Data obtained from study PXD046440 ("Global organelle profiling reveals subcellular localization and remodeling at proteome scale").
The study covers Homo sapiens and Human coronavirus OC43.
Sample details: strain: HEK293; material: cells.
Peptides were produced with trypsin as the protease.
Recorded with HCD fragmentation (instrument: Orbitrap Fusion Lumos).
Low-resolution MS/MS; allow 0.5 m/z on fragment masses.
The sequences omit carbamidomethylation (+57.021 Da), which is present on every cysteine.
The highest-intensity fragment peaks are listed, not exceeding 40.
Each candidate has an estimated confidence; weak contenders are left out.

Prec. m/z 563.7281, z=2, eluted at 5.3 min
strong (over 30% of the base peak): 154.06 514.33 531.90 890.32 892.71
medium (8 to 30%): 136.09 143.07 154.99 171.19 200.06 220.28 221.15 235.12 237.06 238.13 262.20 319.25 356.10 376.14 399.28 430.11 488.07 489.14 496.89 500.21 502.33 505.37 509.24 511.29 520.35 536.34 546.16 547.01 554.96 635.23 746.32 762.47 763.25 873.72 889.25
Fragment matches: y2 +DK = 262.20, y3 +G = 319.25, y4 +G = 376.14, y5 +C = 536.34, y6 +V = 635.23, y7 +Q = 763.25, y8 +E = 892.71, y9++ +M(ox) = 520.35, b2 +SM(ox) = 235.12, y7-NH3 = 746.32, precursor-H2O++ = 554.96
Sequences that fit: {"SM(ox)EQVCGGDK": "99%"}
Modifications: oxidation on M2; Chemical formula: C42H71N13O19S2; Calculated mass: 1125.4431 Da; Explained intensity: 36%; Cleavages seen: 8 of 9; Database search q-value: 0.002; Order not fixed by the main ion series: D9-K10